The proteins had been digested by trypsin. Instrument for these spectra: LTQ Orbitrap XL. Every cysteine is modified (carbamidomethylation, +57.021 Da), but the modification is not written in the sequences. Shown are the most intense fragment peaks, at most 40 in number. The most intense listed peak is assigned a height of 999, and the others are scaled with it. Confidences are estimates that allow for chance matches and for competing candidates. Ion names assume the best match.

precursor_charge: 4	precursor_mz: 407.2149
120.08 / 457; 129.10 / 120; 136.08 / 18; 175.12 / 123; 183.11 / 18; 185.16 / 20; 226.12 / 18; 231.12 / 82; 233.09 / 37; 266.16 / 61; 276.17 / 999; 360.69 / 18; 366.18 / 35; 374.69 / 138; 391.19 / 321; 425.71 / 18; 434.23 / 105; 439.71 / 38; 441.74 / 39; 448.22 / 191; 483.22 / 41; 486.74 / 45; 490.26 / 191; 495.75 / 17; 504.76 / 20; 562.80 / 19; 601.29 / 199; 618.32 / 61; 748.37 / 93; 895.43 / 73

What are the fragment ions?
120.08 (imm F), 175.12 (y1), 226.12 (int(PQ)), 266.16 (b2), 276.17 (y2), 366.18 (b6-NH3 2+), 374.69 (b6 2+), 391.19 (y3), 439.71 (b7-NH3 2+), 448.22 (b7 2+), 483.22 (int(PQQE)), 490.26 (y4), 495.75 (y8-NH3 2+), 504.76 (b8 2+), 601.29 (y5-NH3), 618.32 (y5), 748.37 (b6), 895.43 (b7)

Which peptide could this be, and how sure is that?
KHPQQEFLQVDTR - 99%

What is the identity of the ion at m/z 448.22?
The ion b7 2+ gives the peak at m/z 448.22; it corresponds to the first 7 residues (KHPQQEF), charge 2+.

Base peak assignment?
Ion: y2. m/z: 276.17. Corresponds to the last 2 residues (TR), charge 1+.